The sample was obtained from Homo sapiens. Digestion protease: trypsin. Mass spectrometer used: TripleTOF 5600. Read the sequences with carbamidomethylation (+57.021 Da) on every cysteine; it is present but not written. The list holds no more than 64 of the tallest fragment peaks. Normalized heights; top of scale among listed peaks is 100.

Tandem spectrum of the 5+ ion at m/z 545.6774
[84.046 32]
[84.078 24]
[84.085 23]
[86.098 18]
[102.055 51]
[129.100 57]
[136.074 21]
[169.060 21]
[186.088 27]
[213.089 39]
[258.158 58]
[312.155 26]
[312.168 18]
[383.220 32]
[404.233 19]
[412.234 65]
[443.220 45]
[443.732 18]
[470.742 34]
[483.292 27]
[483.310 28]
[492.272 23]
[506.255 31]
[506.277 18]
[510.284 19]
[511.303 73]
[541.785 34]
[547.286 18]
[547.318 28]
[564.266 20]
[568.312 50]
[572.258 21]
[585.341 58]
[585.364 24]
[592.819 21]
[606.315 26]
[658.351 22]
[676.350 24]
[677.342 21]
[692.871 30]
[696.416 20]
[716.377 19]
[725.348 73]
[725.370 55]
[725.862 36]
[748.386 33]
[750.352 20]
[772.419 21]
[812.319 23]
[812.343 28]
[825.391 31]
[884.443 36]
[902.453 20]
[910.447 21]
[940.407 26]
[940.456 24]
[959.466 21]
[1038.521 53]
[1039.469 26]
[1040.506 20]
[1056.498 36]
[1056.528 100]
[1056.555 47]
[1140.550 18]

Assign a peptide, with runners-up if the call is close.
RTPGVGKEDAAEETVKPGPEEGTLEK
Confidence: firm

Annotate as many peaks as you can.
y10+ 1056.53, b5+ 511.30, b4+ 412.23, b2+ 258.16, y10-H2O+ 1038.52, Imm-E 102.06, b6+ 568.31, y8-NH3++ 443.22, y8-H2O+ 884.44, b9++ 470.74, b11++ 541.79, y14-H2O++ 748.39, b10++ 506.26, y13++ 692.87, y5+ 547.32, b12++ 606.32, y6+ 676.35, y6-H2O+ 658.35, y11++ 592.82, y9+ 959.47, y8+ 902.45, b7+ 696.42, b8-H2O++ 404.23, Imm-L/I 86.10